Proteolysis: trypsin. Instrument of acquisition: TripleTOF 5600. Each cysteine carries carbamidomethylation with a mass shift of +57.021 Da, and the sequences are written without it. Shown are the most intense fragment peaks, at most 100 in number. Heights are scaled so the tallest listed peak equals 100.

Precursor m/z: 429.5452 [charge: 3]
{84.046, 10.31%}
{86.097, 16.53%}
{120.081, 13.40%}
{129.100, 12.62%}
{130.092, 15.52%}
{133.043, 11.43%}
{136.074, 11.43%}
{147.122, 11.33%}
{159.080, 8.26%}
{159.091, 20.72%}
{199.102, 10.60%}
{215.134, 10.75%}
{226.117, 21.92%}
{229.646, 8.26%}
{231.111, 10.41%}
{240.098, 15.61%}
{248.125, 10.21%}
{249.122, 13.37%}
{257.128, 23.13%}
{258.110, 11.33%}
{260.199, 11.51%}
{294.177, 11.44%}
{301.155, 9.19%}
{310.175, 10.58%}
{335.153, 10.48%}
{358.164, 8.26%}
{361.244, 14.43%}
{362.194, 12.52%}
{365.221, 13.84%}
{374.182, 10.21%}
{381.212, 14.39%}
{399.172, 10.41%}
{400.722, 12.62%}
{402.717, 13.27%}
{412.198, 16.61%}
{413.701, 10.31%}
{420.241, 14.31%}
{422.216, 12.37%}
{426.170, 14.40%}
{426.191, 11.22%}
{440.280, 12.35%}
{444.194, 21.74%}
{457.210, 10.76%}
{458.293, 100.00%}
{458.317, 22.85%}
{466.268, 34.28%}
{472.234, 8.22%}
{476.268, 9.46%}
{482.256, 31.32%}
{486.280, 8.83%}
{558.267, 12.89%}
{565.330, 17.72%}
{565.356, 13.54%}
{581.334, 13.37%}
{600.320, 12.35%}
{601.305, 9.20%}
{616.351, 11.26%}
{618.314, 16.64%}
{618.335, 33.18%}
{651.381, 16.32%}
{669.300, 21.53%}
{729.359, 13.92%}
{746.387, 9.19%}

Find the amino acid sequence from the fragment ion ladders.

With a charge of 3+, the precursor at m/z 429.5452 amounts to 1285.614 Da as a neutral molecule.

y series, read from the C-terminus, starting from water plus a proton (19.018):
y2 260.199: +241.181 = a gap that may be K + L/I (this step gives no order)
y3 361.244: +101.045 = T
y4 458.293: +97.049 = P
y5 618.335: +160.042 = C(+57.02)
y6 746.387: +128.052 = Q
From: last y ion; to: whole peptide (MH+); difference: 540.23 = unidentified residues

Reading from the N-terminal end, the b series starts at a proton (1.007):
b2 258.110: +257.103 = a gap that may be A + W, or C(+57.02) + P, or E + Q (this step gives no order)
b3 444.194: +186.084 = W
b5 669.300: +225.106 = a gap that may be P + Q (this step gives no order)

Across the two ladders, b 444.194 to the complement of y 746.387: 97.05 = P

That gives [257.103]WPQCPT[241.181]; these steps do not settle the rest.

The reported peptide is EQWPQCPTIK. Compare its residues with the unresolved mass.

The gap of 257.103 is EQ, calculated 257.101.
The gap of 241.181 is IK, calculated 241.179.
Calculated mass 1285.613 Da; observed 1285.614 Da.

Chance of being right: 99%
Fragment ions:
* 84.046 = imm. E-H2O
* 86.097 = imm. L/I
* 133.043 = imm. C(cam)
* 159.091 = imm. W
* 240.098 = b2-H2O
* 258.110 = b2
* 260.199 = y2
* 301.155 = y5-NH3++
* 361.244 = y3
* 412.198 = int QWP
* 422.216 = y7++
* 426.170 = b3-H2O
* 440.280 = y4-H2O
* 444.194 = b3
* 458.293 = y4
* 600.320 = y5-H2O
* 601.305 = y5-NH3
* 618.335 = y5
* 669.300 = b5
* 729.359 = y6-NH3
* 746.387 = y6